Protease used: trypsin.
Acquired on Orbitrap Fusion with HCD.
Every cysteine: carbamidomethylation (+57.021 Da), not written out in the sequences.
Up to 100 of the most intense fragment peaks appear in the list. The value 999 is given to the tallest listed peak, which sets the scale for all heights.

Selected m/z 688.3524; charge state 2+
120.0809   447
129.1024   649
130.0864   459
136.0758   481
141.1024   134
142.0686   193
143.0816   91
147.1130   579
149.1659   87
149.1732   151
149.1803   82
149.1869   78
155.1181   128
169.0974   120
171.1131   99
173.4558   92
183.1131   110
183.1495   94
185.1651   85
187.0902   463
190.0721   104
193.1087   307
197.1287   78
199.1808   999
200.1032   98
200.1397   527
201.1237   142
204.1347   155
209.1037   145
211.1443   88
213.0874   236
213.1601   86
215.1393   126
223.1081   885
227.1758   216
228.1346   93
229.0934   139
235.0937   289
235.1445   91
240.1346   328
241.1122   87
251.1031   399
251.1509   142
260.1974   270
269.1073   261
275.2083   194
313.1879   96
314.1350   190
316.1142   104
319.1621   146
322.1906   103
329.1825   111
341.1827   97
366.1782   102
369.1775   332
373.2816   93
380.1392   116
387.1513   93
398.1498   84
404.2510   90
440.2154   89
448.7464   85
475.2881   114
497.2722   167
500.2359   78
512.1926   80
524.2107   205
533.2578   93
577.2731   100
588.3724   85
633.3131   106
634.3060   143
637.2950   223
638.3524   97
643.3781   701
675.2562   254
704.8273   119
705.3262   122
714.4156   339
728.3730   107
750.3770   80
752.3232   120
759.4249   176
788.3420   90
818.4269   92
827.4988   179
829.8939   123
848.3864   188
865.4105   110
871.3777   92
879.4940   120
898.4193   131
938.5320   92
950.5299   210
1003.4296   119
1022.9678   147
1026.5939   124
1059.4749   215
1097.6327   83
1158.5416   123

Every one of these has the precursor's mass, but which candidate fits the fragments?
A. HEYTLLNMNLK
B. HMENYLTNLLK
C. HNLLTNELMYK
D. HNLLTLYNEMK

Answer: B (HMENYLTNLLK). Matches among the b and y ions: 2 for A, 10 for B, 2 for C and 2 for D.

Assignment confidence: 0.90
Peak assignments: {"y1-H2O": 129.1024, "y1-NH3": 130.0864, "imm(Y)": 136.0758, "y1": 147.1130, "a2": 241.1122, "y2": 260.1974, "b2": 269.1073, "y3": 373.2816, "b3-H2O": 380.1392, "b3": 398.1498, "b4": 512.1926, "y5": 588.3724, "b5": 675.2562, "b6": 788.3420, "b7-H2O": 871.3777, "b8": 1003.4296}
Likely co-fragmented peptide: MMGGNVETFAAQLAPAAEKK [z=3] - y2 275.2083, y3 404.2510, y4 475.2881, y6 643.3781, y7 714.4156, y8 827.4988, y10 1026.5939, y11 1097.6327